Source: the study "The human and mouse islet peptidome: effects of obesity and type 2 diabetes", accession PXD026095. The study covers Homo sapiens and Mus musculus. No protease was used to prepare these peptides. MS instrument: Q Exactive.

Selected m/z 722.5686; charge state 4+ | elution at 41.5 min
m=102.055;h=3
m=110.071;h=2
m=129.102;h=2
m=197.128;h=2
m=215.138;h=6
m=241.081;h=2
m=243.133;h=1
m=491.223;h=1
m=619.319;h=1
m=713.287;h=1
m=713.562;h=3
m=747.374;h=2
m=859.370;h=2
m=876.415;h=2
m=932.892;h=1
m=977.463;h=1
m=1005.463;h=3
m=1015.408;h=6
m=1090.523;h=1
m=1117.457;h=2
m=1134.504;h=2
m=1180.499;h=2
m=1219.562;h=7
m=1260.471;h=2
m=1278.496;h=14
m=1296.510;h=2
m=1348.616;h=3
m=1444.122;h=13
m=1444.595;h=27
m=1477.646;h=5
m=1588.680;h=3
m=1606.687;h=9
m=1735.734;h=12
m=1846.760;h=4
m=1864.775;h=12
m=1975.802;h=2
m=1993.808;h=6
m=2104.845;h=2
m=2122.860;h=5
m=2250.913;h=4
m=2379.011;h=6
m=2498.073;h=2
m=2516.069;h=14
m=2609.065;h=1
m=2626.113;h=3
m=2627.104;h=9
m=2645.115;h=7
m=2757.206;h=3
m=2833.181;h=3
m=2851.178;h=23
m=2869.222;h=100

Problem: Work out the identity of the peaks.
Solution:
2516.069	y19+
1444.122	precursor++
1864.775	y14+
1735.734	y13+
2627.104	y20-H2O+
1606.687	y12+
1219.562	y9+
2645.115	y20+
2379.011	y18+
1993.808	y15+
215.138	a2+
1477.646	y11+
2122.860	y16+
1846.760	y14-H2O+
2250.913	y17+
102.055	a1+
1348.616	y10+
1588.680	y12-H2O+
1005.463	b8-H2O+
747.374	b6-H2O+
2498.073	y19-H2O+
1975.802	y15-H2O+
2104.845	y16-H2O+
1134.504	b9-H2O+
859.370	y13-H2O++
876.415	b7-H2O+
110.071	Imm-H
1117.457	y17-NH3++
1090.523	y8+
491.223	b4-H2O+
619.319	b5-H2O+
932.892	y14++
243.133	b2+

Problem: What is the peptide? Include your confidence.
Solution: ELEHKQEEEEEEEERLSREWED
Confidence: firm

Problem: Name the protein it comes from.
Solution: Chromogranin-A (Chga, P26339, Mus musculus), residues 334 to 355.

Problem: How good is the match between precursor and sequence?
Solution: We calculate m/z 722.5680, so the error is +0.9 ppm.